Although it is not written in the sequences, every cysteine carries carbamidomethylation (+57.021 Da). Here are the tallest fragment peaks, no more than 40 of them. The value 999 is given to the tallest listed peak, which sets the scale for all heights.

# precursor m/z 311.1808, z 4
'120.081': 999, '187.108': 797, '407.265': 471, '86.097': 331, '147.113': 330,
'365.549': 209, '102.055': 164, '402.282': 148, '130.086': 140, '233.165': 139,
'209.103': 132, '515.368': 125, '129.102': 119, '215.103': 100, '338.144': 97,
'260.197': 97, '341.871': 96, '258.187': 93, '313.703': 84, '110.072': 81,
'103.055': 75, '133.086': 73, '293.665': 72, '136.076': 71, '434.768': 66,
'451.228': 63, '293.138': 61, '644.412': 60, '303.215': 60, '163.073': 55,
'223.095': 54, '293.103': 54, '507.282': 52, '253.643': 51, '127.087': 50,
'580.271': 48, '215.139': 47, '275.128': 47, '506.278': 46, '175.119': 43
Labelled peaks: 86.097 L/I immonium, 102.055 E immonium, 110.072 H immonium, 120.081 F immonium, 129.102 y1-H2O, 130.086 y1-NH3, 147.113 y1, 209.103 int(AH), 258.187 y4(2+), 303.215 y2, 313.703 y5-H2O(2+), 338.144 int(AHE), 341.871 y8(3+), 365.549 y9(3+), 402.282 y3, 434.768 y7-H2O(2+), 451.228 int(AHEI), 515.368 y4, 644.412 y5
Assignment: FAHEIELVRK [secure, 99%]
Modifications: none
Elemental formula: C57H92N16O15
Theoretical neutral mass: 1240.6928 Da
Error: +1.0 ppm
Intensity explained: 58%
Backbone bonds with an ion: 7 of 9
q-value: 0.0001
Observed mass: 1240.694 Da
Order not fixed by the main ion series: H3-I5

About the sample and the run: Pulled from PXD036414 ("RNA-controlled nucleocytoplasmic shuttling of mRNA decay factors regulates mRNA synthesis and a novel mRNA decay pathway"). In terms of species, the sample is from Saccharomyces cerevisiae. Conditions of this sample: treatment: anti-FLAG pull-down (bait Xrn1-FLAG); extract: SDS-PAGE in-gel tryptic digest. Proteins were proteolysed with trypsin. Mass spectrometer: Q Exactive. Fragmentation method: HCD.